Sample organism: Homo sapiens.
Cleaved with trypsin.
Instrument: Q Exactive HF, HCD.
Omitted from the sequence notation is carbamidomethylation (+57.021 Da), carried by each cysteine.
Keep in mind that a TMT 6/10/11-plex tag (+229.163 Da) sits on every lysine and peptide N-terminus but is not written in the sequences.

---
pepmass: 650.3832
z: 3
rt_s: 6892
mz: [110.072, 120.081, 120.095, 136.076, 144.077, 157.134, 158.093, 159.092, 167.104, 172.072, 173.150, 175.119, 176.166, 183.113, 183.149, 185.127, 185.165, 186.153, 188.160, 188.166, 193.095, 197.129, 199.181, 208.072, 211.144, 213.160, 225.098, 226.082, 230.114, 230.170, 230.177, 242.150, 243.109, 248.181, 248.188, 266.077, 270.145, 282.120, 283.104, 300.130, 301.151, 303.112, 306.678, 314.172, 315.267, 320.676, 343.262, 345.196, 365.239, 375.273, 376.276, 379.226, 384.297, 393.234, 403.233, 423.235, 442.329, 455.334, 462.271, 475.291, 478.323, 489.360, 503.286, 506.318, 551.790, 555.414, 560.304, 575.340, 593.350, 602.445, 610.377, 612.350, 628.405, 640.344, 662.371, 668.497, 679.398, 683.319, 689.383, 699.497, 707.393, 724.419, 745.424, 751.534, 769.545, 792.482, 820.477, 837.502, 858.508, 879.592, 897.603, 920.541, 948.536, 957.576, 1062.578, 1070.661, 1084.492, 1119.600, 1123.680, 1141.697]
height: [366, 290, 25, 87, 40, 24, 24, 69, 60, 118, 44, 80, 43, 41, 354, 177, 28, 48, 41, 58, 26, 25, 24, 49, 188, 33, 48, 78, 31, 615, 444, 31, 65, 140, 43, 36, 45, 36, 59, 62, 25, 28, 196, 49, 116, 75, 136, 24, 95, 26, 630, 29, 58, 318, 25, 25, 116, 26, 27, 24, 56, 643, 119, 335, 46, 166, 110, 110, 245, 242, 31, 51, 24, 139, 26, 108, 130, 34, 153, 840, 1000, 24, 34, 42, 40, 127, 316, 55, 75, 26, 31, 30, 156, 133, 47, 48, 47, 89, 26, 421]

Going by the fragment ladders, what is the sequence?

The precursor ion (m/z 650.3832, charge 3+) has a neutral mass of 1948.128 Da.

Reading from the C-terminal end, the y series starts at water plus a proton (19.018):
y1 376.276: +357.258 = K(+229.16)
y2 489.360: +113.084 = L/I
y3 602.445: +113.085 = L/I
y4 699.497: +97.052 = P
Whole peptide (MH+) minus the last y ion: 1249.64 = a stretch that the mass alone does not identify

From the N-terminus, the b series, with one proton (1.007) as its origin:
b1 393.234: +392.227 = Y with the terminal +229.16
b2 506.318: +113.084 = L/I
b3 593.350: +87.032 = S
b4 707.393: +114.043 = N
b5 820.477: +113.084 = L/I
b6 948.536: +128.059 = Q
b7 1062.578: +114.042 = N
b8 1119.600: +57.022 = G

The complement of y 699.497 lies 131.05 from b 1119.600: M

YLSNLQNGMPLLK is the matched peptide, and its calculated mass is 1948.122 Da. The steps do not tell L from I, so the letters chosen there are not shown by the ladders.

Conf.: 99%
Fragment matches:
- b4+, 707.393
- y4+, 699.497
- y2+, 489.360
- y1+, 376.276
- intact tag, 230.170
- PL-CO internal, 183.149
- b2+, 506.318
- b1+, 393.234
- b5+, 820.477
- b3+, 593.350
- y3+, 602.445
- PL internal, 211.144
- b6+, 948.536
- b4-H2O+, 689.383
- a4+, 679.398
- a5+, 792.482
- NG internal, 172.072
- b3-H2O+, 575.340
- a1+, 365.239
- b8+, 1119.600
- imm Y, 136.076
- QN internal, 243.109
- QNG internal, 300.130
- a2+, 478.323
- b7+, 1062.578
- NG-CO internal, 144.077
- LQ internal, 242.150
- a6+, 920.541
- NGM internal, 303.112